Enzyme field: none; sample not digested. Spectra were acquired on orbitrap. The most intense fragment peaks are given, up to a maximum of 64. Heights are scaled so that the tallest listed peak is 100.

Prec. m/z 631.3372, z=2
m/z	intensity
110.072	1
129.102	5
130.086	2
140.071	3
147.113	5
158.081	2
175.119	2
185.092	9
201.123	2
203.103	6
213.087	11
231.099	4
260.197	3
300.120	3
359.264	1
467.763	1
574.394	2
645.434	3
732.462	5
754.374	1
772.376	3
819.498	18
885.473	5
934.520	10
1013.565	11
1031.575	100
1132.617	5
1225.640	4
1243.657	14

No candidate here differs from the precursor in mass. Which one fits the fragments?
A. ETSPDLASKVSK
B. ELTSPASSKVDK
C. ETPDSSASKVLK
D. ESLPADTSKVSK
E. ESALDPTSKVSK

Answer: C
Compare the matched b and y ions: 5 for A, 2 for B, 12 for C, 2 for D and 2 for E.

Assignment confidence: very strong, 99%
Ion assignments:
m/z 129.102: y_1-H2O
m/z 130.086: y_1-NH3
m/z 147.113: y_1
m/z 203.103: a_2
m/z 213.087: b_2-H2O
m/z 231.099: b_2
m/z 260.197: y_2
m/z 300.120: PDS internal
m/z 359.264: y_3
m/z 467.763: y_9^2
m/z 574.394: y_5
m/z 645.434: y_6
m/z 732.462: y_7
m/z 819.498: y_8
m/z 934.520: y_9
m/z 1013.565: y_10-H2O
m/z 1031.575: y_10
m/z 1132.617: y_11